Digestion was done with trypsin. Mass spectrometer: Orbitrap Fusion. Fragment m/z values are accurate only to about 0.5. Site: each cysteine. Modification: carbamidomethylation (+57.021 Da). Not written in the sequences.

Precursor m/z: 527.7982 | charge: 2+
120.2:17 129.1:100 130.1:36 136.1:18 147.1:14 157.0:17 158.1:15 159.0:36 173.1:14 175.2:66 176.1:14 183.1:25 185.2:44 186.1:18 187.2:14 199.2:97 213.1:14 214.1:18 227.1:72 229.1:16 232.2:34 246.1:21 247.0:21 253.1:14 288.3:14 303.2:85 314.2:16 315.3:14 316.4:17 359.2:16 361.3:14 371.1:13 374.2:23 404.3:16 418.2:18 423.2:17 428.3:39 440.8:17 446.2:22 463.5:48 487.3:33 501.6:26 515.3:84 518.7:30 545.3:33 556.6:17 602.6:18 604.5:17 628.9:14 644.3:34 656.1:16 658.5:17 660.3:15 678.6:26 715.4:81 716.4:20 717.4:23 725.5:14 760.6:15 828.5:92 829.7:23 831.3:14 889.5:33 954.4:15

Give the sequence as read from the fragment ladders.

From precursor m/z 527.7982 and charge 2+, the neutral mass comes to 1053.582 Da.

y-ion ladder, read starting at the C-terminus, from H2O plus a proton (19.018):
y1 175.2: +156.2 = R
y2 246.1: +70.9 = A
y3 303.2: +57.1 = G
y4 418.2: +115.0 = D
y5 515.3: +97.1 = P
y6 644.3: +129.0 = E
y7 715.4: +71.1 = A
y8 828.5: +113.1 = L/I
From the last y ion to the intact peptide (MH+): 226.1 = a gap (could be E + P, or L/I + L/I, in either order)

Partial sequence: (226.1 Da)LAEPDGAR. I and L are not distinguished.

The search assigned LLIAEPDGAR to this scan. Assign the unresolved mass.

Gap 226.1 -> LL (226.168)
The whole peptide comes to 1053.582 Da, against 1053.582 measured.

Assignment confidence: 99%
Interpreted peaks:
mz,ion
175.2,y1
199.2,a2
227.1,b2
229.1,y2-NH3
246.1,y2
303.2,y3
418.2,y4
515.3,y5
518.7,precursor-H2O++
644.3,y6
715.4,y7
716.4,y7 13C
828.5,y8
829.7,y8 13C